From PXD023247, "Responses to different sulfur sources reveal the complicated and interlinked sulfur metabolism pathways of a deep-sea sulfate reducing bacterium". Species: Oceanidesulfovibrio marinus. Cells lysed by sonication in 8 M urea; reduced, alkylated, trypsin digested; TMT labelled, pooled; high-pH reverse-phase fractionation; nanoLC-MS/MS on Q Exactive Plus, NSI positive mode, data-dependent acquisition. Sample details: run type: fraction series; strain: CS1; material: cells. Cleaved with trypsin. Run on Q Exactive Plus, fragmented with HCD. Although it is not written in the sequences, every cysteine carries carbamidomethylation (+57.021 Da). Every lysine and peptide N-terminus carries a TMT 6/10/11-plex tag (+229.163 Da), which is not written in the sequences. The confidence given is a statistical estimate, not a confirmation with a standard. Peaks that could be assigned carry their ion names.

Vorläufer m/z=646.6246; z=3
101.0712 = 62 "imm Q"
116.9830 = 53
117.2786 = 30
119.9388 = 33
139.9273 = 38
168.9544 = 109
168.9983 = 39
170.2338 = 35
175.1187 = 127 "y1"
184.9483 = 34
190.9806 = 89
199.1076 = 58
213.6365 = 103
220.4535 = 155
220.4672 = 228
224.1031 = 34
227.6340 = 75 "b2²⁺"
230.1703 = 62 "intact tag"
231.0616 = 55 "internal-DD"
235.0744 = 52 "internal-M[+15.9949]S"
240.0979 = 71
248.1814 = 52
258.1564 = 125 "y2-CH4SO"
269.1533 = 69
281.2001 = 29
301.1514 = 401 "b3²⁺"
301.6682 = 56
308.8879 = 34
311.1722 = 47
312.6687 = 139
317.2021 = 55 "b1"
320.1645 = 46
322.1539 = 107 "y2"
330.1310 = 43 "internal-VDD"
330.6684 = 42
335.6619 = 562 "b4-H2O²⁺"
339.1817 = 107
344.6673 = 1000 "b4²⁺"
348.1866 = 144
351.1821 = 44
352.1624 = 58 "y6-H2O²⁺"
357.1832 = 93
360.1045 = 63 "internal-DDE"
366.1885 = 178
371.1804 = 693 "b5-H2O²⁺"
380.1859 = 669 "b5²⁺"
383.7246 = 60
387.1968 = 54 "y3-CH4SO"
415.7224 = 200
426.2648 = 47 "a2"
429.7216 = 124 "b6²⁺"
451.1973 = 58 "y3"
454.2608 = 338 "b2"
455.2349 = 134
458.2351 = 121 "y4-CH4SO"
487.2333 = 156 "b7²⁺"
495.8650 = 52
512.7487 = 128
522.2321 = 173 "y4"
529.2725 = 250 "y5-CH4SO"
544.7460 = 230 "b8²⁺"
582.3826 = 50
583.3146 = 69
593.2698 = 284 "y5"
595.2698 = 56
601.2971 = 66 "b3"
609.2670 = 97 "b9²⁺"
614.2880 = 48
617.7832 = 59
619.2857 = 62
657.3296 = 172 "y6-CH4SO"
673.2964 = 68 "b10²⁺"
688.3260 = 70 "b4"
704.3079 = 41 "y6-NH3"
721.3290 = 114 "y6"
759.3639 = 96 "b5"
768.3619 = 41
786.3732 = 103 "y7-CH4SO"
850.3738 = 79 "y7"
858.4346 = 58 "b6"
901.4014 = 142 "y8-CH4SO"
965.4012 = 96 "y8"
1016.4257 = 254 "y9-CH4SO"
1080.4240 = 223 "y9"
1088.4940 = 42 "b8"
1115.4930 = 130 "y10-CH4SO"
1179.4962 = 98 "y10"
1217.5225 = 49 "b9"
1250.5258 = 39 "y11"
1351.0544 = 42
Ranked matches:
  SHM[+15.9949]SAVDDEQAAEM[+15.9949]R - secure, 99%
Mods: oxidation on M3 and oxidation on M14 | Formula: C73[13C]4H125N22[15N]O31S2 | Calculated mass: 1936.8458 Da | Error: +3.2 ppm | Protein match: Translation initiation factor IF-2 (infB, A0A6P1ZGM7) | Location: 32-46 | Observed mass: 1936.852 Da | Residues the ladder does not order: none